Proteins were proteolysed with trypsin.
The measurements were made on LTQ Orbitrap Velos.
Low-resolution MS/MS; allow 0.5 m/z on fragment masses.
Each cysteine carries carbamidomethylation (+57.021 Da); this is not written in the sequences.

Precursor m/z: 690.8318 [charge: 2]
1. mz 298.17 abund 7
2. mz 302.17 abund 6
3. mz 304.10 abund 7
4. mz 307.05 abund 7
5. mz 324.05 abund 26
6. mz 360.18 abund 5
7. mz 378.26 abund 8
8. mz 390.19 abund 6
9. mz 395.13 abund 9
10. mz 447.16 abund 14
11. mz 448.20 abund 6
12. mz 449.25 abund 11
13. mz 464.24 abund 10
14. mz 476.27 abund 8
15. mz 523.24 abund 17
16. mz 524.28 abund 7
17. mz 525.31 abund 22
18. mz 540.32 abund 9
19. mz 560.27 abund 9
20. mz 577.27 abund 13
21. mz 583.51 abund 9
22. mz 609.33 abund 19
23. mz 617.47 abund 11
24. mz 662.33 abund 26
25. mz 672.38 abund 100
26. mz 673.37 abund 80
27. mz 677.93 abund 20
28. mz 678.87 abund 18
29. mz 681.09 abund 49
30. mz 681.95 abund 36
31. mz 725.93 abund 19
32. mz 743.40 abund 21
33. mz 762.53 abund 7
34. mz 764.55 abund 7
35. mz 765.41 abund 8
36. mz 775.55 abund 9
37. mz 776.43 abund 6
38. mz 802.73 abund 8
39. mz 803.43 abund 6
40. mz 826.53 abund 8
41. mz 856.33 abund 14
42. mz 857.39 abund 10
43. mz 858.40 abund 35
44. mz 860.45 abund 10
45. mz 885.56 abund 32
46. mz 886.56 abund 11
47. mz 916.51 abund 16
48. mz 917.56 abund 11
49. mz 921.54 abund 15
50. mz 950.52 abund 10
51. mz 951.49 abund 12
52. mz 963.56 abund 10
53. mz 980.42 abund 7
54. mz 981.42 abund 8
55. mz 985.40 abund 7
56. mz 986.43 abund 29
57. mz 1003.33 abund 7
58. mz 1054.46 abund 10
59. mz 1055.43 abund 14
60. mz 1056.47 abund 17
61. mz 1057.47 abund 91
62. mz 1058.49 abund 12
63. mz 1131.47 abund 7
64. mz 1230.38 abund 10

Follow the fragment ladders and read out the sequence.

Taking the precursor at m/z 690.8318 with its charge of 2+, we get a neutral mass of 1379.649 Da.

y series, C-terminal end first, starting from the mass of water plus a proton (19.018):
y(n) 378.26: +359.24 = a gap, left open
y(n) 525.31: +147.05 = F
y(n) 672.38: +147.07 = F
y(n) 743.40: +71.02 = A
y(n) 858.40: +115.00 = D
y(n) 986.43: +128.03 = K/Q
y(n) 1057.47: +71.04 = A
Step from the last y ion to MH+: 323.19 = a gap (could be C(+57.02) + Y, or H + W, in either order)

b series (read from the N-terminus; start 1.007, a proton):
b2 324.05: +323.04 = a gap (could be C(+57.02) + Y, or H + W, in either order)
b3 395.13: +71.08 = A
b4 523.24: +128.11 = K/Q
b(n) 856.33: +333.09 = a gap (could be F + W, or M(+15.99) + W, in either order)
b(n) 1003.33: +147.00 = F
b(n) 1131.47: +128.14 = K/Q
b(n) 1230.38: +98.91 = V
Last b ion to whole peptide (MH+, less water): 132.27 = a gap, left open

Partial sequence: {323.04}A(K/Q)DAFF(K/Q)V{132.27}.

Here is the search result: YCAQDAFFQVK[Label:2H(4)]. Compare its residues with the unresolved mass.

323.04 = YC[Carbamidomethyl] (calculated 323.094)
132.27 = K[Label:2H(4)] (calculated 132.120)
The whole peptide comes to 1379.648 Da, against 1379.649 measured.

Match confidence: very high
Assignments: y3 = 378.26 | y4 = 525.31 | y5 = 672.38 | y6 = 743.40 | y7 = 858.40 | y8 = 986.43 | y9 = 1057.47 | y10++ = 609.33 | b2 = 324.05 | b3 = 395.13 | b4 = 523.24 | b7 = 856.33 | b8 = 1003.33 | b9 = 1131.47 | b10 = 1230.38 | y3-H2O = 360.18 | b2-NH3 = 307.05 | b8-H2O = 985.40 | b4 13C = 524.28 | b7 13C = 857.39 | y9 13C = 1058.49